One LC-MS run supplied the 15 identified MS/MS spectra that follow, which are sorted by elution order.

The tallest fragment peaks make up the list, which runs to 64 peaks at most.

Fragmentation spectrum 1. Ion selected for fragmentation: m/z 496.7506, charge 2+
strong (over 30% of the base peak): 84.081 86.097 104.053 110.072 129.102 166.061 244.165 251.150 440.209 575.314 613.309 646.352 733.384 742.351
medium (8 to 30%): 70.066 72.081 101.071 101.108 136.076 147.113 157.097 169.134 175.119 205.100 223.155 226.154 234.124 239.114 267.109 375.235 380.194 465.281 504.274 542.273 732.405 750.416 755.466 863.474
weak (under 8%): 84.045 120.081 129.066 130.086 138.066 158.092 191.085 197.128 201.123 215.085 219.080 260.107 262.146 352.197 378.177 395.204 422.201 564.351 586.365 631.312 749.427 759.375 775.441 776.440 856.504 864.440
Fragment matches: 84.045 imm E-H2O | 86.097 imm L/I | 110.072 imm H | 120.081 imm F | 136.076 imm Y | 158.092 y1-NH3 | 175.119 y1 | 223.155 a2 | 251.150 b2 | 352.197 a3 | 378.177 y3-NH3 | 380.194 b3 | 395.204 y3 | 440.209 y7^2 | 542.273 y4 | 613.309 y5 | 742.351 y6
Proposed sequence: IHEAFYGR
Conf.: high, 99%
Runners-up: -
Share of listed intensity explained: 39%
Probably mixed in: HTLIVADPK [z=2] - 147.113 y1 | 239.114 b2 | 244.165 y2 | 465.281 b4 | 564.351 b5 | 750.416 b7 | 755.466 y7

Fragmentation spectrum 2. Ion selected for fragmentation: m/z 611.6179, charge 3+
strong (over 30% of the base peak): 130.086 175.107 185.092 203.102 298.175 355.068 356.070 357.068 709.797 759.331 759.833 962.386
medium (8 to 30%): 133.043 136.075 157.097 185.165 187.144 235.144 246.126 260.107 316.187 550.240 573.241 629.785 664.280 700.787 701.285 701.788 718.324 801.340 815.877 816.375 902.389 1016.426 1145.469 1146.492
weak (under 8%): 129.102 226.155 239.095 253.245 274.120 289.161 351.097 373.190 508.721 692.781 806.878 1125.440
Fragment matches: 133.043 imm C(cam) | 175.107 a2 | 185.092 b2-H2O | 203.102 b2 | 246.126 C(+57.02)I-CO internal | 260.107 VC(+57.02) internal | 274.120 C(+57.02)I internal | 289.161 y3 | 298.175 b3-H2O | 316.187 b3 | 373.190 LVC(+57.02) internal | 508.721 y9^2 | 550.240 y5 | 573.241 y10^2 | 629.785 y11^2 | 664.280 y6 | 700.787 y12-H2O^2 | 701.285 y12-NH3^2 | 701.788 y12-NH3^2 iso1 | 709.797 y12^2 | 759.331 y13^2 | 759.833 y13^2 iso1 | 801.340 y7 | 806.878 y14-H2O^2 | 815.877 y14^2 | 816.375 y14^2 iso1 | 902.389 y8 | 1016.426 y9 | 1145.469 y10
Proposed sequence: TTLVC(+57.02)IENTHNTC(+57.02)GGR
Conf.: high, 99%
Runners-up: -
Share of listed intensity explained: 66%
Protein match: Aromatic amino acid beta-eliminating lyase/threonine aldolase domain-containing protein (NEZAVI_LOCUS5168, A0A9P0EC93)

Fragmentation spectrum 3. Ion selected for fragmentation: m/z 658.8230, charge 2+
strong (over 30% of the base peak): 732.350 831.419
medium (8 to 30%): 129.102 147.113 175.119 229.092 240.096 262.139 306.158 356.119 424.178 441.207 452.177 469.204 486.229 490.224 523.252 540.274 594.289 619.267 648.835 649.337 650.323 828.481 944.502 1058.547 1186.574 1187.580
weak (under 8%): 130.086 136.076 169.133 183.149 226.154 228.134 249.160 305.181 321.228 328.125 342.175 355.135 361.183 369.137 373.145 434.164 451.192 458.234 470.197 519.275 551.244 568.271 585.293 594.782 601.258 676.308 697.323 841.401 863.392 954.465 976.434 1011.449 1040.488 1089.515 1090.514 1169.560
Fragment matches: 175.119 y1 | 228.134 NL internal | 229.092 NN internal | 342.175 NNL internal | 355.135 b4-H2O | 356.119 b4-NH3 | 361.183 y3 | 373.145 b4 | 458.234 a5 | 469.204 b5-NH3 | 486.229 b5 | 490.224 y4 | 568.271 b6-NH3 | 585.293 b6 | 601.258 y5-H2O | 619.267 y5 | 732.350 y6 | 831.419 y7 | 944.502 y8 | 1058.547 y9
Proposed sequence: GSNNLVLEEADR
Conf.: high, 99%
Runners-up: -
Share of listed intensity explained: 54%

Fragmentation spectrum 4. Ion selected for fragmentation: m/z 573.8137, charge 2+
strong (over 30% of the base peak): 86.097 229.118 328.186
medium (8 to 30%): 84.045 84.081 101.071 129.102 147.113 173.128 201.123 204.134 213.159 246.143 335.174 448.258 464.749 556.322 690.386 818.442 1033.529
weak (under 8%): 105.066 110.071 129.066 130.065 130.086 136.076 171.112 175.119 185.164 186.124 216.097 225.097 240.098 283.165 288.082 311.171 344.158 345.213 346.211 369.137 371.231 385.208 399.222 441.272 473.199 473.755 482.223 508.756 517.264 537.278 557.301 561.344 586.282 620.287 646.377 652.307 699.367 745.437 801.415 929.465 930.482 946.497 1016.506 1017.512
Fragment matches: 84.045 imm E-H2O | 84.081 imm K-NH3 | 86.097 imm L/I | 101.071 imm Q | 129.102 y1-H2O | 130.086 y1-NH3 | 147.113 y1 | 173.128 a2 | 186.124 y2-H2O | 201.123 b2 | 204.134 y2 | 216.097 SQ internal | 311.171 b3-H2O | 335.174 y3 | 344.158 SQQ internal | 448.258 y4 | 464.749 y8-H2O^2 | 473.199 SQQE internal | 473.755 y8^2 | 508.756 y9-NH3^2 | 517.264 y9^2 | 561.344 y5 | 586.282 b5 | 690.386 y6 | 699.367 b6 | 801.415 y7-NH3 | 818.442 y7 | 946.497 y8 | 1016.506 y9-NH3 | 1033.529 y9
Proposed sequence: ISQQELIMGK
Conf.: high, 99%
Runners-up: -
Share of listed intensity explained: 55%
Protein match: 3-hydroxyisobutyryl-CoA hydrolase, mitochondrial (NEZAVI_LOCUS14654, A0A9P0HSC9)

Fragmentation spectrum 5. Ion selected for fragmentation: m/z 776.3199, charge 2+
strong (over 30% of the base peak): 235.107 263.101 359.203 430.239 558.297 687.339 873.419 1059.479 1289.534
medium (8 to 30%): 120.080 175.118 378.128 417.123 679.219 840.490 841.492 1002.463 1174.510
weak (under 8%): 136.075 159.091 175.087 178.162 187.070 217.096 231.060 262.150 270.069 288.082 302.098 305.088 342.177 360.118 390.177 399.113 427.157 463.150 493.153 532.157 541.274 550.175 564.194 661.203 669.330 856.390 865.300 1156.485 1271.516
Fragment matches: 120.080 imm F | 159.091 imm W | 175.118 y1 | 187.070 GE internal | 231.060 DD internal | 235.107 a2 | 262.150 y2 | 263.101 b2 | 288.082 DDG internal | 302.098 DGE internal | 342.177 y3-NH3 | 359.203 y3 | 360.118 b3-H2O | 378.128 b3 | 417.123 DDGE internal | 430.239 y4 | 493.153 b4 | 541.274 y5-NH3 | 550.175 b5 | 558.297 y5 | 661.203 b6-H2O | 669.330 y6-H2O | 679.219 b6 | 687.339 y6 | 856.390 y7-NH3 | 865.300 b7 | 873.419 y7 | 1002.463 y8 | 1059.479 y9 | 1174.510 y10 | 1271.516 y11-H2O | 1289.534 y11
Proposed sequence: DFDDGEWEQAPSR
Conf.: high, 99%
Runners-up: -
Share of listed intensity explained: 92%
Protein match: Uncharacterized protein (NEZAVI_LOCUS7924, A0A9P0MPK7)

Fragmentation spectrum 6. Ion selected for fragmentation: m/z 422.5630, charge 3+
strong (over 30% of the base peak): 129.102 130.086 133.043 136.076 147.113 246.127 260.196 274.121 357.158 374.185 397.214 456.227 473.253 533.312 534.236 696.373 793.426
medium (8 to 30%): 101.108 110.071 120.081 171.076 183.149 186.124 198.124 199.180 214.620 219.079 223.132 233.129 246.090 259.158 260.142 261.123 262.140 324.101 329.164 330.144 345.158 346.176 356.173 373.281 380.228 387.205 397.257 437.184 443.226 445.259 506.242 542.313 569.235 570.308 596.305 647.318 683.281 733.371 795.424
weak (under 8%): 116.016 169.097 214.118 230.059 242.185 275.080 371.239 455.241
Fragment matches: 101.108 a1 | 129.102 y1-H2O | 130.086 y1-NH3 | 133.043 imm C(cam) | 136.076 imm Y | 147.113 y1 | 186.124 NV-CO internal | 214.118 NV internal | 233.129 PY-CO internal | 242.185 y2-H2O | 246.090 MN internal | 246.127 C(+57.02)I-CO internal | 260.142 b2 | 260.196 y2 | 261.123 PY internal | 274.121 C(+57.02)I internal | 324.101 YC(+57.02) internal | 345.158 MNV internal | 356.173 b3-H2O | 357.158 b3-NH3 | 373.281 y3 | 374.185 b3 | 387.205 C(+57.02)II internal | 397.214 y6^2 | 437.184 YC(+57.02)I internal | 445.259 a4 | 455.241 b4-H2O | 456.227 b4-NH3 | 473.253 b4 | 533.312 y4 | 534.236 PYC(+57.02)I internal | 542.313 a5 | 570.308 b5 | 647.318 PYC(+57.02)II internal | 696.373 y5 | 733.371 b6 | 793.426 y6
Proposed sequence: KMNVPYC(+57.02)IIK
Conf.: high, 99%
Runners-up: -
Share of listed intensity explained: 81%
Protein match: 60S ribosomal protein L7a (NEZAVI_LOCUS724, A0A9P0H139)

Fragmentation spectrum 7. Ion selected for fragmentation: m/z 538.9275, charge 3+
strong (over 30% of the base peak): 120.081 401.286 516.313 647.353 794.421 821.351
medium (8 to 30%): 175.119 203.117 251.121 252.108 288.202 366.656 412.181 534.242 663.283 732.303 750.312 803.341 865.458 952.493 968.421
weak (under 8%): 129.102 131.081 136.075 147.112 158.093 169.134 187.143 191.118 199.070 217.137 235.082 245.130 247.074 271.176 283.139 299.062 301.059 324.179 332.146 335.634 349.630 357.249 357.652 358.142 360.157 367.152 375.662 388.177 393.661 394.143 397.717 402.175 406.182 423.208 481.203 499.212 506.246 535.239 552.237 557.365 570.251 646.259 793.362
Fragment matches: 120.081 imm F | 158.093 y1-NH3 | 175.119 y1 | 235.082 b2-NH3 | 247.074 MD internal | 252.108 b2 | 271.176 y2-NH3 | 283.139 PGQ internal | 288.202 y2 | 324.179 y5^2 | 332.146 b6^2 | 360.157 MDI internal | 366.656 b7-H2O^2 | 375.662 b7^2 | 394.143 FMD internal | 397.717 y6^2 | 401.286 y3 | 402.175 b8-H2O^2 | 406.182 b4 | 412.181 PGQE internal | 499.212 PGQES internal | 506.246 a5 | 516.313 y4 | 534.242 b5 | 570.251 PGQESA internal | 646.259 b6-NH3 | 647.353 y5 | 663.283 b6 | 732.303 b7-H2O | 750.312 b7 | 793.362 a8 | 794.421 y6 | 803.341 b8-H2O | 821.351 b8 | 865.458 y7 | 952.493 y8 | 968.421 b9
Proposed sequence: NHPGQESAFMDILR
Conf.: high, 99%
Runners-up: -
Share of listed intensity explained: 84%
Protein match: Neuropeptide (NEZAVI_LOCUS7024, A0A9P0MK92)

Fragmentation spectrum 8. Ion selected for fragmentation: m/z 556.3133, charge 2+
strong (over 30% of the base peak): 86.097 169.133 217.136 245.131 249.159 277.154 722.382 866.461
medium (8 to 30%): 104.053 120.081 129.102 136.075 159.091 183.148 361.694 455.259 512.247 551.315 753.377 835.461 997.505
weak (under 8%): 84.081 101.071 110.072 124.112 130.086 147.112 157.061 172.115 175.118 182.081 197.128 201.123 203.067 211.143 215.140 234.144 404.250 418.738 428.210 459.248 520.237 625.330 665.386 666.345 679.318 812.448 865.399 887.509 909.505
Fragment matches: 86.097 imm L/I | 136.075 imm Y | 175.118 y1 | 183.148 IP-CO internal | 211.143 IP internal | 249.159 a2 | 277.154 b2 | 361.694 y6^2 | 512.247 y4 | 625.330 y5 | 722.382 y6 | 835.461 y7
Proposed sequence: LYIPLYSSR
Conf.: fairly high, 95%
Runners-up: -
Share of listed intensity explained: 52%
Protein match: HECT-type E3 ubiquitin transferase (NEZAVI_LOCUS8442, A0A9P0MIR2)

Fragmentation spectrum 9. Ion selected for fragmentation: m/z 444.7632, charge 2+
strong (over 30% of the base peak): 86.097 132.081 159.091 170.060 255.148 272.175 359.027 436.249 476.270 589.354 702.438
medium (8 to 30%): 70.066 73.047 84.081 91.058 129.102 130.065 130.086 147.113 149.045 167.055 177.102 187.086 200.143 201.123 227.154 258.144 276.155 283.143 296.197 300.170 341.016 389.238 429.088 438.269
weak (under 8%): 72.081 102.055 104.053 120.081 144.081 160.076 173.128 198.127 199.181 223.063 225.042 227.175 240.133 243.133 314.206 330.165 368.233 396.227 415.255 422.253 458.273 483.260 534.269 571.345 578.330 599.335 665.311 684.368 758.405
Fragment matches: 84.081 imm K-NH3 | 86.097 imm L/I | 102.055 imm E | 129.102 y1-H2O | 130.086 y1-NH3 | 147.113 y1 | 159.091 imm W | 173.128 IS-CO internal | 199.181 LI-CO internal | 201.123 IS internal | 227.175 LI internal | 243.133 LE internal | 258.144 y2-H2O | 272.175 a2 | 276.155 y2 | 296.197 LIS-H2O internal | 300.170 b2 | 314.206 LIS internal | 330.165 SLE internal | 389.238 y3 | 436.249 precursor-NH3^2 | 476.270 y4 | 571.345 y5-H2O | 589.354 y5 | 702.438 y6
Proposed sequence: WLISLEK
Conf.: high, 99%
Runners-up: -
Share of listed intensity explained: 56%
Protein match: eIF-4F 25 kDa subunit (NEZAVI_LOCUS10797, A0A9P0HHI8)

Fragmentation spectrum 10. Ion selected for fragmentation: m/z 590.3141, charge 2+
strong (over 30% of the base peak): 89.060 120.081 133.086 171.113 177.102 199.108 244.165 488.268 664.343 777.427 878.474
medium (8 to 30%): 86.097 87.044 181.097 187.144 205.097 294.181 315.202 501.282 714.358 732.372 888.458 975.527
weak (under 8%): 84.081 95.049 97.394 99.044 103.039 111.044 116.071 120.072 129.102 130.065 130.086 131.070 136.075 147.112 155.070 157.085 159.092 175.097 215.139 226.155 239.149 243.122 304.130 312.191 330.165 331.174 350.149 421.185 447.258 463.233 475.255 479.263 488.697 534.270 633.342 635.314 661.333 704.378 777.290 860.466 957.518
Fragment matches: 84.081 imm K-NH3 | 86.097 imm L/I | 120.081 imm F | 129.102 y1-H2O | 130.086 y1-NH3 | 136.075 imm Y | 147.112 y1 | 159.092 imm W | 171.113 PT-CO internal | 177.102 a2 | 181.097 PT-H2O internal | 187.144 TI-CO internal | 199.108 PT internal | 205.097 b2 | 215.139 TI internal | 226.155 y2-H2O | 244.165 y2 | 294.181 PTI-H2O internal | 312.191 PTI internal | 315.202 y3 | 350.149 YW internal | 421.185 YWA internal | 463.233 IYW internal | 475.255 PTIY internal | 479.263 y8-H2O^2 | 488.268 y8^2 | 501.282 y4 | 534.270 IYWA internal | 661.333 b6-H2O | 664.343 y5 | 732.372 PTIYWA internal | 777.427 y6 | 860.466 y7-H2O | 878.474 y7 | 957.518 y8-H2O | 975.527 y8
Proposed sequence: GFPTIYWAPK
Conf.: high, 99%
Runners-up: -
Share of listed intensity explained: 79%
Protein match: Protein disulfide-isomerase (NEZAVI_LOCUS3568, A0A9P0H442)

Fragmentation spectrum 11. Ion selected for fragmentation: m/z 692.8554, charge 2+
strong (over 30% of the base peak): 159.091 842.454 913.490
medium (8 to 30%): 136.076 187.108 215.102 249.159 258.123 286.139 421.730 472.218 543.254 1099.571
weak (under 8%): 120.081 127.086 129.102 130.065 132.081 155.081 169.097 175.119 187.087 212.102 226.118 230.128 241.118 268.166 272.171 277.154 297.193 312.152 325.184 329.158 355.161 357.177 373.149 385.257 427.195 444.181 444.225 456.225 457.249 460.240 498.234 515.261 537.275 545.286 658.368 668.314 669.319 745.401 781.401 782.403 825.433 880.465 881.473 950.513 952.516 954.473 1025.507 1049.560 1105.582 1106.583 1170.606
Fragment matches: 159.091 imm W | 169.097 AP internal | 175.119 y1 | 187.108 a2 | 215.102 b2 | 230.128 AW-CO internal | 258.123 AW internal | 272.171 y2 | 286.139 b3 | 329.158 AWA internal | 385.257 y3 | 421.730 y7^2 | 444.225 a4 | 457.249 y8^2 | 472.218 b4 | 515.261 a5 | 543.254 b5 | 545.286 y4 | 658.368 y5 | 745.401 y6 | 825.433 y7-NH3 | 842.454 y7 | 913.490 y8 | 1099.571 y9 | 1170.606 y10
Proposed sequence: DVAWAPSIC(+57.02)LPR
Conf.: high, 99%
Runners-up: -
Share of listed intensity explained: 77%
Protein match: Protein SEC13 homolog (NEZAVI_LOCUS11770, A0A9P0MUM3)
Probably mixed in: YLGPAVLMQAYR [z=2] - 277.154 b2 | 537.275 y4 | 668.314 y5 | 781.401 y6 | 880.465 y7 | 1105.582 y10

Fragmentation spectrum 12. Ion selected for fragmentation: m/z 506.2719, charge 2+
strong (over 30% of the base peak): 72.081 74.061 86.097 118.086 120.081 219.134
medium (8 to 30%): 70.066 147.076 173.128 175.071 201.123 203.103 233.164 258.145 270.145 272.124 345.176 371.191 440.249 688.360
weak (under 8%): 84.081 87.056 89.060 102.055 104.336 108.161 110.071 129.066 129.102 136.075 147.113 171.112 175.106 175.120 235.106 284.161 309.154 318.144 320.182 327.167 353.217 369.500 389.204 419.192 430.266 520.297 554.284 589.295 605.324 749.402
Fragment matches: 72.081 imm V | 74.061 imm T | 86.097 imm L/I | 118.086 y1 | 120.081 imm F | 147.076 a2 | 171.112 IG internal | 175.071 b2 | 175.106 TT-CO internal | 201.123 y2-H2O | 203.103 TT internal | 219.134 y2 | 235.106 FS internal | 258.145 SIG internal | 270.145 b3-H2O | 320.182 y3 | 327.167 b4-H2O | 345.176 b4 | 389.204 y4-H2O | 440.249 b5-H2O | 554.284 y5 | 605.324 b6
Proposed sequence: SSIGLFSTTV
Conf.: high, 99%
Runners-up: -
Share of listed intensity explained: 76%
Protein match: alpha-glucosidase (NEZAVI_LOCUS11507, A0A9P0MRX4)

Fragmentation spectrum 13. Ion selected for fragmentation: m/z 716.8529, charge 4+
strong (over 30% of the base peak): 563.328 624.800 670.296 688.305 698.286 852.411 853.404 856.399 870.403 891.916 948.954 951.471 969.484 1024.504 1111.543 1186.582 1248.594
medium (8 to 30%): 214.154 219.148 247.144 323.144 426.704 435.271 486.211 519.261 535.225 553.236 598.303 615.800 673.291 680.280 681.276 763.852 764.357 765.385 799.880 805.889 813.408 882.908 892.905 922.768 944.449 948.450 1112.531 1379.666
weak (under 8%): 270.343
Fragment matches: 426.704 b8-H2O^2 | 435.271 y3 | 563.328 y4 | 615.800 y11-H2O^2 | 624.800 y11^2 | 763.852 y13^2 | 764.357 y13^2 iso1 | 765.385 y6 | 799.880 b15-H2O^2 | 852.411 b8-H2O | 856.399 y15^2 | 870.403 b8 | 882.908 y16-H2O^2 | 891.916 y16^2 | 948.450 y17^2 | 951.471 b9-H2O | 969.484 b9 | 1024.504 y9 | 1111.543 y10 | 1248.594 y11
Proposed sequence: VSIC(+57.02)HTATVIANAFMHSGTTSDQFLR
Conf.: fairly high, 90%
Runners-up: -
Share of listed intensity explained: 54%
Protein match: 26S proteasome non-ATPase regulatory subunit 1/RPN2 N-terminal domain-containing protein (NEZAVI_LOCUS8452, A0A9P0HBE1)

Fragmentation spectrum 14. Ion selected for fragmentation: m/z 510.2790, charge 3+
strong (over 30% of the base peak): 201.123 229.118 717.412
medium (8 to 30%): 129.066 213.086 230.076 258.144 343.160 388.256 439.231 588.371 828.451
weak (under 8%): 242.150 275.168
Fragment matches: 201.123 a2 | 229.118 b2 | 230.076 DN internal | 242.150 IQ internal | 258.144 y2-NH3 | 275.168 y2 | 343.160 LDN internal | 388.256 y3 | 588.371 y5 | 717.412 y6 | 828.451 y7-NH3
Proposed sequence: DLLDNIQESLLQK
Conf.: fairly high, 90%
Runners-up: -
Share of listed intensity explained: 93%
Protein match: Prolyl-tRNA synthetase (NEZAVI_LOCUS3256, A0A9P0H018)

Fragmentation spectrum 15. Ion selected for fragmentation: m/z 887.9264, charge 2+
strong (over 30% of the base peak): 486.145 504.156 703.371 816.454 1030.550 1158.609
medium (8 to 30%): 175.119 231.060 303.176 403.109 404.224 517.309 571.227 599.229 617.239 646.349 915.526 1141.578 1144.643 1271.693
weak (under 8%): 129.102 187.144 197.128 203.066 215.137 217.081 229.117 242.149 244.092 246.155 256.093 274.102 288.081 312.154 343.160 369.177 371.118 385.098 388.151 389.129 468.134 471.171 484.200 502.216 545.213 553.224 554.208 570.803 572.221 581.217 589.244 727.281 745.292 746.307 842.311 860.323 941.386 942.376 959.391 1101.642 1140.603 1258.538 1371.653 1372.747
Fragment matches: 175.119 y1 | 187.144 TI-CO internal | 197.128 TI-H2O internal | 203.066 a2 | 215.137 TI internal | 217.081 DT internal | 231.060 b2 | 242.149 IQ internal | 244.092 QD internal | 246.155 y2 | 256.093 GDT-H2O internal | 274.102 GDT internal | 288.081 b3 | 303.176 y3 | 343.160 QDV internal | 385.098 b4-H2O | 389.129 DGDT internal | 403.109 b4 | 404.224 y4 | 486.145 b5-H2O | 504.156 b5 | 517.309 y5 | 570.803 y11-H2O^2 | 589.244 a6 | 599.229 b6-H2O | 617.239 b6 | 646.349 y6 | 703.371 y7 | 727.281 b7-H2O | 745.292 b7 | 816.454 y8 | 842.311 b8-H2O | 860.323 b8 | 915.526 y9 | 941.386 b9-H2O | 959.391 b9 | 1030.550 y10 | 1140.603 y11-H2O | 1141.578 y11-NH3 | 1158.609 y11 | 1258.538 b12 | 1271.693 y12 | 1372.747 y13
Proposed sequence: DDGDTIQDVLGEITGAR
Conf.: high, 99%
Runners-up: -
Share of listed intensity explained: 90%
Protein match: Glutaredoxin-2, mitochondrial (NEZAVI_LOCUS13809, A0A9P0HP51)

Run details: Derived from Nezara viridula. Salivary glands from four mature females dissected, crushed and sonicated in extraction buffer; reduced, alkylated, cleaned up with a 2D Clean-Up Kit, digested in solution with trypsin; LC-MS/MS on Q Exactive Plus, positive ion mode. Recorded for this sample: material: salivary glands; sex and stage: mature female; extract: soluble protein extract, trypsin digest. The peptides result from digestion with trypsin. Spectra from Q Exactive Plus.